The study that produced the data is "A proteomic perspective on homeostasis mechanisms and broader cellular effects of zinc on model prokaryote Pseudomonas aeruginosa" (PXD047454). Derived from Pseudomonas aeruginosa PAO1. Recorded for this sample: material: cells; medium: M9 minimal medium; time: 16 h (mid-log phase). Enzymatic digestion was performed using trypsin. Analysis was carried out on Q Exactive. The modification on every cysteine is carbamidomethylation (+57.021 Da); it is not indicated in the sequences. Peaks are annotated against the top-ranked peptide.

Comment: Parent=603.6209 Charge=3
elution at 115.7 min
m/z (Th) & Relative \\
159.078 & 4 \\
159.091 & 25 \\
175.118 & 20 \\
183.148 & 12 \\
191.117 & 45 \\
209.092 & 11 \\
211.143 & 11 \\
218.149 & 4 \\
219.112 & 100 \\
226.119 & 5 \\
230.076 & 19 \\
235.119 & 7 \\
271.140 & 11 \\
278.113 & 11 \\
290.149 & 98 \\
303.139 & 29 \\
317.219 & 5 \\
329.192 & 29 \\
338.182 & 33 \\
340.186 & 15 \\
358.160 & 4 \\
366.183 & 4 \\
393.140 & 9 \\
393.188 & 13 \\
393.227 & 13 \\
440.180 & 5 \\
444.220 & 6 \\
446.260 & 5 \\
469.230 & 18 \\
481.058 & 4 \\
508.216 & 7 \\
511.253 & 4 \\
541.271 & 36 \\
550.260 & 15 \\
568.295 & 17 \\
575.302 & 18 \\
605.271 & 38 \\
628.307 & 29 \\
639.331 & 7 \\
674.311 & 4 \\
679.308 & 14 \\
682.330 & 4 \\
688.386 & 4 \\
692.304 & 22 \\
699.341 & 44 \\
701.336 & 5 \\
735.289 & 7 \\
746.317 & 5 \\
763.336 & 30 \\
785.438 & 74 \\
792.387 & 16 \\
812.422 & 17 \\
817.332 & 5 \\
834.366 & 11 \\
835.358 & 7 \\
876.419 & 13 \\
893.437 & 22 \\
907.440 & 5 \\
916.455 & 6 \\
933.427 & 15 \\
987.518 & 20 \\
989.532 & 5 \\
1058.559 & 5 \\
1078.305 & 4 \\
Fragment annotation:
mz,ion
175.12,y1
230.08,b3
271.14,y5-CH4SO++
303.14,y5++
329.19,y3-CH4SO
393.14,internal NYD
393.19,y3
440.18,b5-NH3
444.22,y4-CH4SO
508.22,y4
541.27,y5-CH4SO
605.27,y5
628.31,y6-CH4SO
692.30,y6
699.34,y7-CH4SO
735.29,b7
746.32,y7-NH3
763.34,y7
812.42,y8-CH4SO
817.33,b8-NH3
834.37,b8
876.42,y8
933.43,b9
Top hit: GGDLNYDVVIASPDAM(ox)R
Assignment confidence: 99%
Runners-up: none
Molecular formula: C76H121N21O28S
Precursor error: -0.1 ppm
Share of listed intensity explained: 38%
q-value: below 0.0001
Protein: Large ribosomal subunit protein uL1 (rplA, Q9HWC6)
Residues: 106-122
Protein's organism: Pseudomonas aeruginosa
Stretches of unproven order: G1-D3, L4-D7, A15-M16
Probably co-isolated: FAAMPIEEVAK [z=2] - y2 218.15, b2 219.11, b3 290.15, y3 317.22, y4 446.26, y5 575.30, y6 688.39, y7 785.44, y9 987.52